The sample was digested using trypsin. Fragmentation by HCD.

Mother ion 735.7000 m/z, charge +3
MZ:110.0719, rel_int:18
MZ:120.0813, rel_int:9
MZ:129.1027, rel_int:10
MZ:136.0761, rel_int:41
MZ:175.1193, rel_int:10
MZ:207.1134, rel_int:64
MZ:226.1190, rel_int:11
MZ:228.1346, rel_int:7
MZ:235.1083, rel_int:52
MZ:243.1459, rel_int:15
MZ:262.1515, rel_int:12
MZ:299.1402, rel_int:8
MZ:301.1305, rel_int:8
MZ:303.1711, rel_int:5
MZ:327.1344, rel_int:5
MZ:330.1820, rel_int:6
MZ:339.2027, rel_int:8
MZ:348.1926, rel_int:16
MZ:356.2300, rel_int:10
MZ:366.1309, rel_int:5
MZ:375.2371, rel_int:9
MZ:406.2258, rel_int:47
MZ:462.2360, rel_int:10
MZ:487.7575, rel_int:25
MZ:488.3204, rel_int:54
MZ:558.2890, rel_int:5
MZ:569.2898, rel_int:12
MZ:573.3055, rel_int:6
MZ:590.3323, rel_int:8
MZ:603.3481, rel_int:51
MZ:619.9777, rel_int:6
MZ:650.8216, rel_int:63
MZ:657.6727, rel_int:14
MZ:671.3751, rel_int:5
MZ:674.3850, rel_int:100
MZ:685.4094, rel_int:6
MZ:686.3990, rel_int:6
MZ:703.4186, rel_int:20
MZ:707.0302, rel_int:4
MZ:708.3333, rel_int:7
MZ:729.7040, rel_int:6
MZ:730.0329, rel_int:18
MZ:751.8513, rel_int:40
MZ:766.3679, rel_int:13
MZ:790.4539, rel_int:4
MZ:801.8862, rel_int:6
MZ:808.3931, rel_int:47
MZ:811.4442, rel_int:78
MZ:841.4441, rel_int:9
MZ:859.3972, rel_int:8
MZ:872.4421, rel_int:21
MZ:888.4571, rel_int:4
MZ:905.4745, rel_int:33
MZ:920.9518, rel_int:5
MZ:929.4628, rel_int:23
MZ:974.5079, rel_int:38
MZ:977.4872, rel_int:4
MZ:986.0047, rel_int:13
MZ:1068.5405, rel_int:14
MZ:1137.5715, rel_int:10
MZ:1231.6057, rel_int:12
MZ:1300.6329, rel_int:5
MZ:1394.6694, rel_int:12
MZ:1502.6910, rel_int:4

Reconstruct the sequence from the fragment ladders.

Precursor (3+) at m/z 735.7000: neutral mass 2204.078 Da.

The y series is read from the C-terminus and starts from water plus a proton (19.018):
y1 175.1193: +156.1015 = R
y2 262.1515: +87.0322 = S
y3 375.2371: +113.0856 = L/I
y4 488.3204: +113.0833 = L/I
y5 603.3481: +115.0277 = D
y6 674.3850: +71.0369 = A
y7 811.4442: +137.0592 = H
y8 974.5079: +163.0637 = Y
y9 1137.5715: +163.0636 = Y
y10 1300.6329: +163.0614 = Y
y12 1502.6910: +202.0581 = a gap that could be A + M, or D + S
Spacing between the final y ion and MH+: 702.39 = a gap of unknown composition

Here is the b series, read from the N-terminus and starting from a proton (1.007):
b2 235.1083: +234.1010 = a gap that could be A + Y, or F + S, or H + P
b3 348.1926: +113.0843 = L/I
b4 462.2360: +114.0434 = N
b5 590.3323: +128.0963 = K
b6 703.4186: +113.0863 = L/I
b7 790.4539: +87.0353 = S
b8 905.4745: +115.0206 = D
b9 1068.5405: +163.0660 = Y
b10 1231.6057: +163.0652 = Y
b11 1394.6694: +163.0637 = Y

From these steps alone: {234.1010}LNKLSDYYYHADLLSR. Read L as L or I.

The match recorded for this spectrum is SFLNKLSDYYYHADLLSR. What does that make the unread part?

SF weighs 234.100, for the gap of 234.1010.
Peptide mass: 2204.090 Da (calculated).

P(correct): 90%
Fragment assignments: y6 (674.3850), y7 (811.4442), a2 (207.1134), y10 2+ (650.8216), y4 (488.3204), b2 (235.1083), y5 (603.3481), y7 2+ (406.2258), y13 2+ (808.3931), imm. Y (136.0761), y12 2+ (751.8513), y8 (974.5079), b8 (905.4745), y8 2+ (487.7575), y15 2+ (929.4628), y14 2+ (872.4421), b6 (703.4186), imm. H (110.0719), precursor-NH3 3+ (730.0329), b3 (348.1926), internal NK (243.1459), y16 3+ (657.6727), b9 (1068.5405), y16 2+ (986.0047), b12 2+ (766.3679), b10 (1231.6057), y9 2+ (569.2898), b11 (1394.6694), y2 (262.1515), b4 (462.2360), internal LNK (356.2300), y1 (175.1193), y9 (1137.5715), y3 (375.2371), imm. F (120.0813), b14 2+ (859.3972), internal YY-CO (299.1402), internal YH (301.1305), b5 (590.3323), internal LN (228.1346), y11 2+ (708.3333), b13 2+ (801.8862), y15 3+ (619.9777), b5-NH3 (573.3055), b6-H2O (685.4094), precursor-H2O 3+ (729.7040), b3-H2O (330.1820), internal YY (327.1344), y15-NH3 2+ (920.9518), internal SDY (366.1309), y10 (1300.6329), b8-NH3 (888.4571), y16-NH3 2+ (977.4872), y12 (1502.6910), b7 (790.4539)